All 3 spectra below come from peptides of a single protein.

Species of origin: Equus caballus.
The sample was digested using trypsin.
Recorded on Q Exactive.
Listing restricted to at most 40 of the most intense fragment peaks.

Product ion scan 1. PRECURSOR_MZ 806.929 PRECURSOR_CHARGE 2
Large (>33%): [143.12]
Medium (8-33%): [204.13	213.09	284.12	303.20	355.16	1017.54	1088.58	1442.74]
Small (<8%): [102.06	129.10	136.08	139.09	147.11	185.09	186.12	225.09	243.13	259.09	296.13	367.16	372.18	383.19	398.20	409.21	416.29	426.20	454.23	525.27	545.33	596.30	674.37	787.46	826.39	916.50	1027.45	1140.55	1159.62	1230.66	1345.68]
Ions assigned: {"147.11": "y1", "204.13": "y2", "303.20": "y3", "416.29": "y4", "545.33": "y5", "674.37": "y6", "787.46": "y7", "916.50": "y8", "1017.54": "y9", "1088.58": "y10", "1159.62": "y11", "1230.66": "y12", "1345.68": "y13", "1442.74": "y14", "383.19": "b3", "454.23": "b4", "525.27": "b5", "596.30": "b6", "826.39": "b8", "129.10": "y1-H2O", "186.12": "y2-H2O", "143.12": "a1", "185.09": "internal PD-CO", "213.09": "internal PD", "243.13": "internal EL", "259.09": "internal EE", "284.12": "internal PDA", "355.16": "internal PDAA", "372.18": "internal ELE", "426.20": "internal PDAAA", "102.06": "imm. E"}
Likeliest peptide: [Carbamidomethyl]-LPDAAATELEELVGK (prob. 90%)

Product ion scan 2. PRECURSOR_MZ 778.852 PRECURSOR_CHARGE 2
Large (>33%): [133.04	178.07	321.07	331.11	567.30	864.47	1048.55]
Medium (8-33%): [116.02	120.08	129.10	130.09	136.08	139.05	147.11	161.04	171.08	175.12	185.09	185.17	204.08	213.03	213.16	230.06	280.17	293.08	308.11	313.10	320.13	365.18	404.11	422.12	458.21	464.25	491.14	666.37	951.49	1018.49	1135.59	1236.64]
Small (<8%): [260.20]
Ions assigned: {"147.11": "y1", "260.20": "y2", "567.30": "y4", "666.37": "y5", "864.47": "y7", "951.49": "y8", "1048.55": "y9", "1135.59": "y10", "1236.64": "y11", "321.07": "b2", "422.12": "b3", "129.10": "y1-H2O", "130.09": "y1-NH3", "404.11": "b3-H2O", "491.14": "b4-H2O", "133.04": "a1", "293.08": "a2", "185.09": "internal SP", "308.11": "internal C[Carbamidomethyl]F", "458.21": "internal PTVC[Carbamidomethyl]", "120.08": "imm. F"}
Likeliest peptide: C[Carbamidomethyl]C[Carbamidomethyl]TSPSPTVC[Carbamidomethyl]FLK (prob. 99%)

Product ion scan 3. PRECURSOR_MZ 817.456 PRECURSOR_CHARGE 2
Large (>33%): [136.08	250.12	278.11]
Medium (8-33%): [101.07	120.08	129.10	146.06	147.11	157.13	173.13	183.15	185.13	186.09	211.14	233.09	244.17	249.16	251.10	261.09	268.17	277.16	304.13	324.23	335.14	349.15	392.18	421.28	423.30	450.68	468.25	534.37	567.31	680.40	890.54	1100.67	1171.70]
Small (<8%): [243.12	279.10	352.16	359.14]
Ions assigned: {"147.11": "y1", "468.25": "y4", "567.31": "y5", "680.40": "y6", "890.54": "y8", "1100.67": "y10", "1171.70": "y11", "278.11": "b2", "335.14": "b3", "129.10": "y1-H2O", "261.09": "b2-NH3", "250.12": "a2", "183.15": "internal PL-CO", "186.09": "internal GQ", "211.14": "internal PL", "324.23": "internal LPL", "349.15": "internal YGQ", "421.28": "internal PLPL", "423.30": "internal PLLV", "534.37": "internal PLPLL", "101.07": "imm. Q", "136.08": "imm. Y"}
Likeliest peptide: NYGQAPLPLLVGYTK (prob. 99%)

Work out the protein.
Vitamin D-binding protein (GC, F6T0P6).

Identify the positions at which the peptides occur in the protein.
NYGQAPLPLLVGYTK (180-194), CCTSPSPTVCFLK (203-215), LPDAAATELEELVGK (444-458).

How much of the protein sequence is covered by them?
43 of 488 residues (9%).